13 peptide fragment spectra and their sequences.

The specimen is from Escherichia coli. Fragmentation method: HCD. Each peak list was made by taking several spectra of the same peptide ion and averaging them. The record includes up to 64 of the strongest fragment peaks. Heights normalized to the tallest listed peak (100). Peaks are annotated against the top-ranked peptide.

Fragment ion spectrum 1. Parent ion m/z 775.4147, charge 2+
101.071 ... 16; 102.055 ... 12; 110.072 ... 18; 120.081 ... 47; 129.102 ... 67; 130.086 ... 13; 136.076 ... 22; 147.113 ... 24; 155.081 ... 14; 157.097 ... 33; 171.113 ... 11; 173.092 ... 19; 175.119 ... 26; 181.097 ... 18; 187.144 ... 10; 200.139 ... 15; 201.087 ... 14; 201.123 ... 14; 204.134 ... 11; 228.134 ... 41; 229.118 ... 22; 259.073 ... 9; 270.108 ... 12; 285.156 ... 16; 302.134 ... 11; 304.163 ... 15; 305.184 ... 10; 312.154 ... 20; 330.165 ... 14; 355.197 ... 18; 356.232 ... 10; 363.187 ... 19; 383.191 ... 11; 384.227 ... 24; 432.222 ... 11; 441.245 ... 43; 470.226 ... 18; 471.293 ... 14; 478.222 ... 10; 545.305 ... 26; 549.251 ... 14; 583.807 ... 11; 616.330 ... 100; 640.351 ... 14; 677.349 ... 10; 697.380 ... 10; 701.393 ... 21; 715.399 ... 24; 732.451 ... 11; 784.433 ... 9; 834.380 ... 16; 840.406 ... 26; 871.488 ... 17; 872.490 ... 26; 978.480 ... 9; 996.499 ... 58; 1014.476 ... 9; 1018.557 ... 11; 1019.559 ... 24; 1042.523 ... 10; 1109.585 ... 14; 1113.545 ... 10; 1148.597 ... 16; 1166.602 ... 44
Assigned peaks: 147.113 is y1; 204.134 is y2; 305.184 is y3; 549.251 is y5; 677.349 is y6; 840.406 is y7; 996.499 is y9; 1109.585 is y10; 1166.602 is y11; 583.807 is y11^2; 640.351 is y12^2; 157.097 is b1; 384.227 is b3; 441.245 is b4; 130.086 is y1-17; 978.480 is y9-18; 1148.597 is y11-18; 129.102 is a1; 356.232 is a3; 228.134 is internal GIG; 285.156 is internal NLG; 102.055 is immonium E; 136.076 is immonium Y
Candidate: [Carbamyl]-INLGIGVYKDETGK
How sure: confident, 99%
Close rivals: none

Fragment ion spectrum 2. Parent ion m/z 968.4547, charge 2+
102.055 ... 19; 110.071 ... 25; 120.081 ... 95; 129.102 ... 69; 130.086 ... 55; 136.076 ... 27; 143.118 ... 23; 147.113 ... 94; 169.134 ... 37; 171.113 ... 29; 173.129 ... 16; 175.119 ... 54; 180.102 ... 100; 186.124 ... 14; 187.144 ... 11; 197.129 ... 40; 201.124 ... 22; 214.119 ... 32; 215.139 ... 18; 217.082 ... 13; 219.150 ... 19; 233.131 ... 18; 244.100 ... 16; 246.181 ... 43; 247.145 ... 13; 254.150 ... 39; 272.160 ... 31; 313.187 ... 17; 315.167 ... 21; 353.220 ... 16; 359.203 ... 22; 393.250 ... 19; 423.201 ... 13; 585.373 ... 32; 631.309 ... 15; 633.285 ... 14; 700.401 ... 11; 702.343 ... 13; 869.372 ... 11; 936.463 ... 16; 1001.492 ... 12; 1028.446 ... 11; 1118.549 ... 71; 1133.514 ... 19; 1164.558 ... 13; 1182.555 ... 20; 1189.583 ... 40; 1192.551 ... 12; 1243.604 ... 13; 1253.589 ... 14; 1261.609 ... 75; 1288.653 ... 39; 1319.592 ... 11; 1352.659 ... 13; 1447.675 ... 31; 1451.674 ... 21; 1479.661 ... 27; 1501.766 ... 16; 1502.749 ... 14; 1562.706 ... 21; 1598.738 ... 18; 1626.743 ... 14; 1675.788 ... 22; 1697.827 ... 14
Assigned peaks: 147.113 is y1; 246.181 is y2; 393.250 is y3; 631.309 is y5; 702.343 is y6; 1001.492 is y9; 1164.558 is y10; 1261.609 is y11; 1447.675 is y13; 1562.706 is y14; 1675.788 is y15; 129.102 is y1-18; 130.086 is y1-17; 1243.604 is y11-18; 197.129 is b2-64; 1479.661 is b14-64; 1626.743 is b15-64; 233.131 is a2; 936.463 is precursor-64^2; 102.055 is immonium E; 120.081 is immonium F; 136.076 is immonium Y
Candidate: IM[Oxidation]LDGEPYAVEASEFVK with a sodium ion in place of a proton (+21.982 Da) (unlocalised)
How sure: confident, 99%
Close rivals: none

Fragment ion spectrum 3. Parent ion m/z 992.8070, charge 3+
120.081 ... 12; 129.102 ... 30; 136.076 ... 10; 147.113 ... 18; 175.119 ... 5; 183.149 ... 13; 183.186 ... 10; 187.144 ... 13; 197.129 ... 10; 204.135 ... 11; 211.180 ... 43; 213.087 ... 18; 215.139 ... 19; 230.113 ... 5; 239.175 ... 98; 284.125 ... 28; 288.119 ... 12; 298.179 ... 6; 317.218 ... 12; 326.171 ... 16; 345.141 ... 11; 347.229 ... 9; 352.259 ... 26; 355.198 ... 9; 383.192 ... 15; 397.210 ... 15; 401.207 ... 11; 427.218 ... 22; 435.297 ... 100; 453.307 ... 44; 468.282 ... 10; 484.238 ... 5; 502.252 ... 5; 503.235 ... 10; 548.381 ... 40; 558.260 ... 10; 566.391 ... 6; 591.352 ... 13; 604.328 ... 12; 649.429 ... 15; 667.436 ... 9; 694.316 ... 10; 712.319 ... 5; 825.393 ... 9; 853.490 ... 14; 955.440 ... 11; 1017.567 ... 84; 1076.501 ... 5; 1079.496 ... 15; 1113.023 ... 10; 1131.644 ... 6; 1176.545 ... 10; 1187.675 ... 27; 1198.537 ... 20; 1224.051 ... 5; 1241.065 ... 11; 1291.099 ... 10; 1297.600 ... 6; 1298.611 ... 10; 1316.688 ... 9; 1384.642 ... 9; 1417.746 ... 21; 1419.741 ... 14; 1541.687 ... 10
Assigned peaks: 147.113 is y1; 204.135 is y2; 317.218 is y3; 604.328 is y6; 1079.496 is y10; 955.440 is y17^2; 1076.501 is y19^2; 1176.545 is y21^2; 1241.065 is y22^2; 326.171 is b3; 397.210 is b4; 825.393 is b8; 129.102 is y1-18; 401.207 is y8-17^2; 183.149 is a2; 298.179 is a3
Candidate: LPDAVEEAIEAEMEKEISC[Propionamide]VDSAELGK
How sure: probable, 90%
Close rivals: none

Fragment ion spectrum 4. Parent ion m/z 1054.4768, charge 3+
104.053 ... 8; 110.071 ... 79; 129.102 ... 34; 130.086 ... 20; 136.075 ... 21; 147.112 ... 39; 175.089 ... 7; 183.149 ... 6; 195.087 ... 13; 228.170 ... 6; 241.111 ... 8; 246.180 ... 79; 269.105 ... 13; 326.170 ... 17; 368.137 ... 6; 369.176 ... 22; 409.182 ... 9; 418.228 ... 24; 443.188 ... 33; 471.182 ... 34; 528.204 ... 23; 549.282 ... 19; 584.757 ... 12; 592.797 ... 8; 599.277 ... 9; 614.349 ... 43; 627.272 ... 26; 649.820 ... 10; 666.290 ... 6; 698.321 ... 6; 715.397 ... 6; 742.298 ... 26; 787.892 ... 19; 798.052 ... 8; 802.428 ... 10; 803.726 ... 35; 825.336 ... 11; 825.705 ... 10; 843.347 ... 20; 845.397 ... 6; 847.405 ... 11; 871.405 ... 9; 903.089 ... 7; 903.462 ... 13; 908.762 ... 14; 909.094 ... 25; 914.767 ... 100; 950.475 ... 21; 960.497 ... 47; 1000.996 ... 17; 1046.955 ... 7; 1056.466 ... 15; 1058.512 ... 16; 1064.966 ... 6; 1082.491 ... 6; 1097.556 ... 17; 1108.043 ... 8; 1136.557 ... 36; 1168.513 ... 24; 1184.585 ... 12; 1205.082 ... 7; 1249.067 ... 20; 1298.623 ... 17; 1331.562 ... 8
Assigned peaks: 147.112 is y1; 246.180 is y2; 418.228 is y4; 614.349 is y6; 715.397 is y7; 802.428 is y8; 960.497 is y10; 1097.556 is y11; 549.282 is y11^2; 1184.585 is y12; 592.797 is y12^2; 1298.623 is y13; 649.820 is y13^2; 787.892 is y15^2; 845.397 is y16^2; 950.475 is y18^2; 1000.996 is y19^2; 1058.512 is y20^2; 1108.043 is y21^2; 1136.557 is y22^2; 1205.082 is y23^2; 914.767 is y26^3; 129.102 is y1-18; 130.086 is y1-17; 228.170 is y2-18; 195.087 is internal HG; 241.111 is internal MH-28; 269.105 is internal MH; 326.170 is internal PID; 369.176 is internal PVGD; 409.182 is internal HGVD; 471.182 is internal MAMH; 104.053 is immonium M; 110.071 is immonium H; 136.075 is immonium Y
Candidate: C[Carbamidomethyl]MQMAMHGVDTPIDYLNSHGTSTPVGDVK
How sure: confident, 99%
Close rivals: none

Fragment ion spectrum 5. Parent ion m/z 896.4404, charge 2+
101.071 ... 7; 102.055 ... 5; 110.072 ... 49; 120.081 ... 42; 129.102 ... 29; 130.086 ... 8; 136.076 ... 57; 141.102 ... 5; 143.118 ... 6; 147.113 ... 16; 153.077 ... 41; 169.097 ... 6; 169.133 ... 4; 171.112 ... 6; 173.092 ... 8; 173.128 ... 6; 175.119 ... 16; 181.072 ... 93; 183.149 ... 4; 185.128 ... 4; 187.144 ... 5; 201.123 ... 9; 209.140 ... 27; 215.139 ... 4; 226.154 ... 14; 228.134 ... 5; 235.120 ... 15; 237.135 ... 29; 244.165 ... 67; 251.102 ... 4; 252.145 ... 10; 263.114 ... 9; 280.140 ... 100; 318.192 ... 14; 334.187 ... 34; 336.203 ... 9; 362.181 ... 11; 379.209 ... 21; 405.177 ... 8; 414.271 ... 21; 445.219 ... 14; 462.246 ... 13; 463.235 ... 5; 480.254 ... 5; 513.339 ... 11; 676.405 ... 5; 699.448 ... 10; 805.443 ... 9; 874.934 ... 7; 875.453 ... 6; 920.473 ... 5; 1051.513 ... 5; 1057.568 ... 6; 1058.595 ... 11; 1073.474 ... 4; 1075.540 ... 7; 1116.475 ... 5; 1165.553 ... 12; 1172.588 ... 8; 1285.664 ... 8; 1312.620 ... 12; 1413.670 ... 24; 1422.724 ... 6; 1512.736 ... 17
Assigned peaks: 147.113 is y1; 244.165 is y2; 414.271 is y4; 513.339 is y5; 676.405 is y6; 805.443 is y7; 920.473 is y8; 1051.513 is y9; 1165.553 is y10; 1312.620 is y11; 1413.670 is y12; 1512.736 is y13; 181.072 is b1; 280.140 is b2; 379.209 is b3; 480.254 is b4; 1116.475 is b9; 129.102 is y1-18; 130.086 is y1-17; 226.154 is y2-18; 462.246 is b4-18; 153.077 is a1; 252.145 is a2; 143.118 is internal GL-28; 171.112 is internal GL; 173.128 is internal VT-28; 201.123 is internal VT; 102.055 is immonium E; 110.072 is immonium H; 120.081 is immonium F; 136.076 is immonium Y
Candidate: [Carbamyl]-HVVTFNMDEYVGLPK
How sure: confident, 99%
Close rivals: none

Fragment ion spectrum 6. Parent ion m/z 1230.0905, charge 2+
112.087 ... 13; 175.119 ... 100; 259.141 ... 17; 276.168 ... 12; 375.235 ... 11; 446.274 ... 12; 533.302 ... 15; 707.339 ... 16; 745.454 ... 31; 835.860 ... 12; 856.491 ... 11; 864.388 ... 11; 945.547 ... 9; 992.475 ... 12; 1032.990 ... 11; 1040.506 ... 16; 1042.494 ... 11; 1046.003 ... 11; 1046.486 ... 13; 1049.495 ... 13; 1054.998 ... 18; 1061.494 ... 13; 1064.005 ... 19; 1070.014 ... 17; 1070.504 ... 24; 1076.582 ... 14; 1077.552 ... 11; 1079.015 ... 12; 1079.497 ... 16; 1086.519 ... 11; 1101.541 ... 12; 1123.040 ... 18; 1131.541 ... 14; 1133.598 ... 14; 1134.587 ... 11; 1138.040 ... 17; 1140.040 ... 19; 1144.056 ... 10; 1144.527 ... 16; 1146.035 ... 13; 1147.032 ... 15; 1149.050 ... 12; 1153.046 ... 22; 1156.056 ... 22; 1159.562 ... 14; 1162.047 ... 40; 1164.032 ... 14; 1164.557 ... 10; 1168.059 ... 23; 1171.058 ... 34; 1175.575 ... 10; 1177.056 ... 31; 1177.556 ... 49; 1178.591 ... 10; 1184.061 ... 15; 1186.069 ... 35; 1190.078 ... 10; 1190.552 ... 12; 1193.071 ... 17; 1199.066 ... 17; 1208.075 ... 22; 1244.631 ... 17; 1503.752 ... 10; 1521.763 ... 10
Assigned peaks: 175.119 is y1; 276.168 is y2; 375.235 is y3; 446.274 is y4; 533.302 is y5; 745.454 is y7; 945.547 is y9; 1076.582 is y10; 1521.763 is y15; 1123.040 is y22^2; 259.141 is y2-17; 856.491 is y8-18; 1503.752 is y15-18; 992.475 is y19-18^2; 112.087 is immonium R-17
Candidate: VDVGSTLVESAGETMAEIVSAVTR and a potassium ion in place of a proton (+37.956 Da), position not fixed by the fragments
How sure: probable, 90%
Close rivals: none

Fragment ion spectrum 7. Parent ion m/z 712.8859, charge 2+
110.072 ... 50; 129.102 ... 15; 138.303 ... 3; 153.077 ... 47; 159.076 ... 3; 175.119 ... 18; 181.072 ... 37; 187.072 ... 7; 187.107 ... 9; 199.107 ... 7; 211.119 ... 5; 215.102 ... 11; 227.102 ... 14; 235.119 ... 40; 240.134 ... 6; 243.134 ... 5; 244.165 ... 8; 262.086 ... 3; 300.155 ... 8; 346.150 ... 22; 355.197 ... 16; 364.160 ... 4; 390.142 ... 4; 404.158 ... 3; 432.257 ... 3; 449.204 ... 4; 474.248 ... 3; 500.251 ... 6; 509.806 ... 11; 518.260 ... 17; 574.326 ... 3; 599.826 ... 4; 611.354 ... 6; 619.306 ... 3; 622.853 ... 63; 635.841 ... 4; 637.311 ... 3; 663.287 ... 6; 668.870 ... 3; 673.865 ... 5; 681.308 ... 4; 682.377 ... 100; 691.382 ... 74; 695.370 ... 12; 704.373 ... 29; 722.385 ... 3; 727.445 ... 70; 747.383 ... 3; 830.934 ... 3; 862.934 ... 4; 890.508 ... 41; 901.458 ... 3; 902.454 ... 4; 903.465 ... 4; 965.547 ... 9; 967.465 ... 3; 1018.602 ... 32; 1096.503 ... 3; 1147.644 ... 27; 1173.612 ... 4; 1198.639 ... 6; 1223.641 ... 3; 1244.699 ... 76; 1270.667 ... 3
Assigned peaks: 175.119 is y1; 727.445 is y6; 890.508 is y7; 1018.602 is y8; 509.806 is y8^2; 1147.644 is y9; 574.326 is y9^2; 1244.699 is y10; 622.853 is y10^2; 181.072 is b1; 153.077 is a1; 704.373 is precursor-17^2; 199.107 is internal PE-28; 227.102 is internal PE; 355.197 is internal PEK; 518.260 is internal PEKY; 110.072 is immonium H
Candidate: [Carbamyl]-HPEKYPQLTIR
How sure: confident, 99%
Close rivals: none

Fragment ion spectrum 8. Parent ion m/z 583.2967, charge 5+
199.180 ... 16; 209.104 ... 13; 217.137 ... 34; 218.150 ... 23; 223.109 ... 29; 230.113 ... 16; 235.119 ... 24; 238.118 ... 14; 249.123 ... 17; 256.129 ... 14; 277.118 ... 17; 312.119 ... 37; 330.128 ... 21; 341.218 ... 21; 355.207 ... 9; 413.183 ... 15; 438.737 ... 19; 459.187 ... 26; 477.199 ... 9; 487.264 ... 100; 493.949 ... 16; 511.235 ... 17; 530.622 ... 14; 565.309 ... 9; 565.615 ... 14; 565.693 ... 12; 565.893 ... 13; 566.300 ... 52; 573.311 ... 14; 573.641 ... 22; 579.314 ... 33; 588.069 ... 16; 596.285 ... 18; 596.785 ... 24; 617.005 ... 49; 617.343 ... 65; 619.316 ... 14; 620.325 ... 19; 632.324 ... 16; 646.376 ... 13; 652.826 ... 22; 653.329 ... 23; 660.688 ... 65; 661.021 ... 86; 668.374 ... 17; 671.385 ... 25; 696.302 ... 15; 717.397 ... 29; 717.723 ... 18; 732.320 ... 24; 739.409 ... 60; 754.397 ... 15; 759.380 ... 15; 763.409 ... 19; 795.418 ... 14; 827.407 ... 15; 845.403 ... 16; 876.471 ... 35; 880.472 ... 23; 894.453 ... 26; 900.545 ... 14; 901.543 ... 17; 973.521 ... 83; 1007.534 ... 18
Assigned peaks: 218.150 is y2; 355.207 is y3; 668.374 is y6; 330.128 is b3; 477.199 is b4; 732.320 is b7; 845.403 is b8; 312.119 is b3-18; 459.187 is b4-18
Candidate: EAEFPTGIMLQQHAIAIPHC[Carbamidomethyl]EAIHAK
How sure: probable, 90%
Close rivals: none

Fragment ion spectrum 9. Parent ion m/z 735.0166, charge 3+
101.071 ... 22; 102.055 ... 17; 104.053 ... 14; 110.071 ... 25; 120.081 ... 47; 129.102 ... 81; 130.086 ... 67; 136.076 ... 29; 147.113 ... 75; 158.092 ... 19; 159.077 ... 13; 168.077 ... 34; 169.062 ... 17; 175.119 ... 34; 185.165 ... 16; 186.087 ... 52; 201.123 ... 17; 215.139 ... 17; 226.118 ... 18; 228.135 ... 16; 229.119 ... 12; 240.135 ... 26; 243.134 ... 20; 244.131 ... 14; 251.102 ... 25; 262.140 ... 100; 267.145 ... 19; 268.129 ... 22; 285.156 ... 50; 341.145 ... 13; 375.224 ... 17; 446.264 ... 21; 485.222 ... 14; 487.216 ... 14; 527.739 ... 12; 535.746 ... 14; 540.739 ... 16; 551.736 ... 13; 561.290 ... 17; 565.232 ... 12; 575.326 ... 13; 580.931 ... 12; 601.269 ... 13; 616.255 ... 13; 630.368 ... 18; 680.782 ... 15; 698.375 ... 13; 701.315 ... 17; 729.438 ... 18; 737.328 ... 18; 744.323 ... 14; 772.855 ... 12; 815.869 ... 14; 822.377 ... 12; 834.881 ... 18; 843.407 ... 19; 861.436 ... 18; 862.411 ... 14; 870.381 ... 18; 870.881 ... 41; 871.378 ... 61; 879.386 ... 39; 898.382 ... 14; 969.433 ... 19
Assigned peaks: 147.113 is y1; 262.140 is y2; 375.224 is y3; 446.264 is y4; 561.290 is y5; 861.436 is y9; 186.087 is b2; 285.156 is b3; 565.232 is b5; 898.382 is b8; 129.102 is y1-18; 130.086 is y1-17; 244.131 is y2-18; 843.407 is y9-18; 168.077 is b2-18; 169.062 is b2-17; 267.145 is b3-18; 268.129 is b3-17; 101.071 is a1; 158.092 is a2; 870.381 is a8; 201.123 is internal VT; 229.119 is internal ID; 102.055 is immonium E; 104.053 is immonium M; 120.081 is immonium F
Candidate: QGVLEEFGVTMIGATADAIDK with a potassium ion in place of a proton (+37.956 Da) (unlocalised)
How sure: confident, 99%
Close rivals: none

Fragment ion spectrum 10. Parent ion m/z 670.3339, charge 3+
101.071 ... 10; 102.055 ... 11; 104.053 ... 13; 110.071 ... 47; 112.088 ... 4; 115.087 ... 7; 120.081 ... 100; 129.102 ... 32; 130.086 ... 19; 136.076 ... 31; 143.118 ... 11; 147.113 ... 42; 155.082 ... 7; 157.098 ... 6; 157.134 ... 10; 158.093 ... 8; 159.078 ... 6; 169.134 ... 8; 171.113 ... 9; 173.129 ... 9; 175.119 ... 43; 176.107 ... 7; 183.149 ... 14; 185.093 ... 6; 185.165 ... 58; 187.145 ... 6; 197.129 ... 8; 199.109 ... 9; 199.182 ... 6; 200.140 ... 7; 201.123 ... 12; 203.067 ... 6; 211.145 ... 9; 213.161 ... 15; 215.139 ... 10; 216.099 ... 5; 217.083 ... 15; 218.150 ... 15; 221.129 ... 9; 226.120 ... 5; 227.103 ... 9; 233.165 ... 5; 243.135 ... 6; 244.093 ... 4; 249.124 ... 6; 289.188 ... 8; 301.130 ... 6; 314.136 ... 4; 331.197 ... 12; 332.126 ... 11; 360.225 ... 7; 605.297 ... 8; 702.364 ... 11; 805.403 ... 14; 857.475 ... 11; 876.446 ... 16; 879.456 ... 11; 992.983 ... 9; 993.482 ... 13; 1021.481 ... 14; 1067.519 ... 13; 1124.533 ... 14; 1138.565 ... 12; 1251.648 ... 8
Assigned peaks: 147.113 is y1; 218.150 is y2; 289.188 is y3; 360.225 is y4; 879.456 is y9; 1067.519 is y11; 1138.565 is y12; 1251.648 is y13; 213.161 is b2; 129.102 is y1-18; 130.086 is y1-17; 200.140 is y2-18; 201.123 is y2-17; 185.165 is a2; 102.055 is immonium E; 104.053 is immonium M
Candidate: LVTDEAELAGMPESALAAAK with a sodium ion in place of a proton (+21.982 Da) (unlocalised)
How sure: probable, 90%
Close rivals: none

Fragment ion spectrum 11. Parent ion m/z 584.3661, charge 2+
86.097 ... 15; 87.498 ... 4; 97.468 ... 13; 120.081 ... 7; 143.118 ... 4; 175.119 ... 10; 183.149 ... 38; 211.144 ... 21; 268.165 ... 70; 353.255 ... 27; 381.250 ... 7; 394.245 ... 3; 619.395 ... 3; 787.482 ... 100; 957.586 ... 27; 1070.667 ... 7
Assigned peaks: 175.119 is y1; 619.395 is y5; 787.482 is y7; 394.245 is y7^2; 957.586 is y9; 1070.667 is y10; 211.144 is b2; 268.165 is b3; 381.250 is b4; 183.149 is a2; 353.255 is a4; 86.097 is immonium L/I; 120.081 is immonium F
Candidate: PLGIPAFLAIR
How sure: confident, 99%
Close rivals: none

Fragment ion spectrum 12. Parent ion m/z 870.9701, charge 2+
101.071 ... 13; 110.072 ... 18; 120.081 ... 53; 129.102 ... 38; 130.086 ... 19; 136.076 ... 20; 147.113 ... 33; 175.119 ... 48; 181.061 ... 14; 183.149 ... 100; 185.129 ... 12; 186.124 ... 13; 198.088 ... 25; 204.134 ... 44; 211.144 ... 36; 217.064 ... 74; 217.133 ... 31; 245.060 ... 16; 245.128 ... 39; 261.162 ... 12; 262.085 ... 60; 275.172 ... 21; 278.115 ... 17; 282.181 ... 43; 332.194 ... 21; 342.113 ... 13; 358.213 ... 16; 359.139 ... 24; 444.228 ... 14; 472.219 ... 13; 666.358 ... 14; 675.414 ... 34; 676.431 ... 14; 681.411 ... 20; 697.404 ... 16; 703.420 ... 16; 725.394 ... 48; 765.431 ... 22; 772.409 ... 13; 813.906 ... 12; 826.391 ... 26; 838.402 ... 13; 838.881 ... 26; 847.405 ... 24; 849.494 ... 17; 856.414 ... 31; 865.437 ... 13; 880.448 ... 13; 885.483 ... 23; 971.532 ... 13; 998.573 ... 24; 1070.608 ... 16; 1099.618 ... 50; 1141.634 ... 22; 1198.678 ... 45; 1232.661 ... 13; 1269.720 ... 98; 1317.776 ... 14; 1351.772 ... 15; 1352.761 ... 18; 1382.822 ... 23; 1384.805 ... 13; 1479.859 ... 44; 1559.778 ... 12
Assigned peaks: 772.409 is y8; 885.483 is y9; 998.573 is y10; 1099.618 is y11; 1198.678 is y12; 1269.720 is y13; 1382.822 is y14; 1479.859 is y15; 262.085 is b2; 359.139 is b3; 472.219 is b4; 1070.608 is b10; 198.088 is b2-64; 245.060 is b2-17; 342.113 is b3-17; 444.228 is a4; 282.181 is internal PIA; 120.081 is immonium F
Candidate: M[Oxidation]NPIAVTLLTGFLGAGK with a sodium ion in place of a proton (+21.982 Da) (unlocalised)
How sure: confident, 99%
Close rivals: none

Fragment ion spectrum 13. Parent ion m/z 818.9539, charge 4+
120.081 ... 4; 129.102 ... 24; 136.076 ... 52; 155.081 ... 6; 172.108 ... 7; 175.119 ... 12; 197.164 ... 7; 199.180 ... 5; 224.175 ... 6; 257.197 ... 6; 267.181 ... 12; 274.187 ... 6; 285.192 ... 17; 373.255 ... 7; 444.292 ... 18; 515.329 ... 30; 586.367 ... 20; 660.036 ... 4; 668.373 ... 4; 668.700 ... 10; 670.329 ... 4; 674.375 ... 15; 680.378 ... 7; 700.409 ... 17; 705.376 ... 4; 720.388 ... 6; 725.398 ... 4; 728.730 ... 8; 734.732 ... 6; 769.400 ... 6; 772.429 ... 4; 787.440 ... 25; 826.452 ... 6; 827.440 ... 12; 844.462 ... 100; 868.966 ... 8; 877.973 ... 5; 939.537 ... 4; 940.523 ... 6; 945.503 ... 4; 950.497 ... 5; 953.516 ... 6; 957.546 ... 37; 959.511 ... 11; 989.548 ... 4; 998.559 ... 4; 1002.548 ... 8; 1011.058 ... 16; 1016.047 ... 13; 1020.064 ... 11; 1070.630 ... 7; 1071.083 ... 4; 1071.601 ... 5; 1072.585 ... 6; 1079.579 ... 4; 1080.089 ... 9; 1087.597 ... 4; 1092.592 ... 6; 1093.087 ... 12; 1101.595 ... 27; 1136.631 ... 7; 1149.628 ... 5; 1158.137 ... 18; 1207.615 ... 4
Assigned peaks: 175.119 is y1; 274.187 is y2; 373.255 is y3; 444.292 is y4; 515.329 is y5; 586.367 is y6; 700.409 is y7; 787.440 is y8; 844.462 is y9; 957.546 is y10; 1070.630 is y11; 826.452 is y9-18; 827.440 is y9-17; 939.537 is y10-18; 940.523 is y10-17; 224.175 is b2-18; 1149.628 is b20-18^2; 136.076 is immonium Y
Candidate: KIPAHMIIIASHRPD[Carboxy]ITTYLLGSNAAAVVR
How sure: probable, 90%
Close rivals: none